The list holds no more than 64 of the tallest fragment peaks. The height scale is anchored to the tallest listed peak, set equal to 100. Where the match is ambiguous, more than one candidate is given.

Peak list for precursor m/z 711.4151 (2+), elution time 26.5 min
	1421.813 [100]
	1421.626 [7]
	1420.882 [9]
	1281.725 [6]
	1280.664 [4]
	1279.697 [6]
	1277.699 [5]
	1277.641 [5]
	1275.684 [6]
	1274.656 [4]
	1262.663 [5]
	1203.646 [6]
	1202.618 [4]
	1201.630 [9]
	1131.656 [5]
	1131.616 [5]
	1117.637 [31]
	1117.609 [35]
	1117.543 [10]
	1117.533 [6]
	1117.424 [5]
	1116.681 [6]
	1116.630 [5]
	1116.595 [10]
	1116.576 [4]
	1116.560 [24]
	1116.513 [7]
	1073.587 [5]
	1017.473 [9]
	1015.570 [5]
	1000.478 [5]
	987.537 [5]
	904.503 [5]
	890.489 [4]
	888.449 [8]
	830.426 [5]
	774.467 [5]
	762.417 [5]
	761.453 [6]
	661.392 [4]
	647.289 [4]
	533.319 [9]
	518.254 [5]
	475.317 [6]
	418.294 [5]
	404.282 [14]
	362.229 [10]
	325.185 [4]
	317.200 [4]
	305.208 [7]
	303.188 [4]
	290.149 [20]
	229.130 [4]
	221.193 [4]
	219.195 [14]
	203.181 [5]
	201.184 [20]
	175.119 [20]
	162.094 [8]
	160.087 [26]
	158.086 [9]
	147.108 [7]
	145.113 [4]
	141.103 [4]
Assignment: (+304.21)-GLGETATVLTR
Estimated confidence: 0.90
Could also be: none in contention
Chemical formula: C54[13C]7H108N17[15N]O20; Theoretical neutral mass: 1420.8192 Da; Precursor error: -2.5 ppm; Matched intensity: 26%; Cleavages seen: 6 of 10; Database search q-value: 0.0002; Protein match: DDB1- and CUL4-associated factor 1 (Dcaf1, Q80TR8); Taxon: Mus musculus
Interpreted peaks:
  175.119 y1
  761.453 y7
  890.489 y8
  362.229 b1
  475.317 b2
  661.392 b4
  762.417 b5
  1015.570 b8-18
  1421.813 precursor

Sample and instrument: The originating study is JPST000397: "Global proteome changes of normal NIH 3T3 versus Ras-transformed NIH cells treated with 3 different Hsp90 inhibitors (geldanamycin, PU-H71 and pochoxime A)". Species sampled: Mus musculus. The sample: material: cultured fibroblast cells; time: 24 h treatment; medium: DMEM with 10% fetal bovine serum; mixed in run: normal NIH-3T3 and Ras-transformed NIH-3T3 cells treated with vehicle (DMSO), geldanamycin, PU-H71 or pochoxime A. The proteins underwent trypsin digestion. Source instrument: TripleTOF 5600.